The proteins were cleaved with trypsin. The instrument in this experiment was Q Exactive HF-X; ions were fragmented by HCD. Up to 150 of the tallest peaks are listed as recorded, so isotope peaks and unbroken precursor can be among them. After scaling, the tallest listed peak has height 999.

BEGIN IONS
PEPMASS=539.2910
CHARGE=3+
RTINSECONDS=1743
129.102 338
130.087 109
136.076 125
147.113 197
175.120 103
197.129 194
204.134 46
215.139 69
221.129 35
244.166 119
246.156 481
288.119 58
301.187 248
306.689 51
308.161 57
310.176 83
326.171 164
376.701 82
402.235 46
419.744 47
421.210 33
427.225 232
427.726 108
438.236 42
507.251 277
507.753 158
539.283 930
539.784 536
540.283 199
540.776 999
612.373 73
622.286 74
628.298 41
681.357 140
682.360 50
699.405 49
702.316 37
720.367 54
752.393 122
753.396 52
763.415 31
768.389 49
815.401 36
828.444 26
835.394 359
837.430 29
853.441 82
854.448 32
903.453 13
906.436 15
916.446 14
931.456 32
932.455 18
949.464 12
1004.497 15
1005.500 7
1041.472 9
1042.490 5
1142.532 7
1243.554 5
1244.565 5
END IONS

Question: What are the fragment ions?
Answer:
- 147.113: y1 +K
- 204.134: y2 +G
- 301.187: y3 +P
- 402.235: y4 +T
- 612.373: y6 +PL
- 306.689: y6 2+
- 699.405: y7 +S
- 828.444: y8 +E
- 1004.497: b9
- 129.102: y1-H2O
- 130.087: y1-NH3
- 1005.500: b9 isotope

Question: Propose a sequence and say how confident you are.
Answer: KDSSKELESPLTPGK
Estimated confidence: secure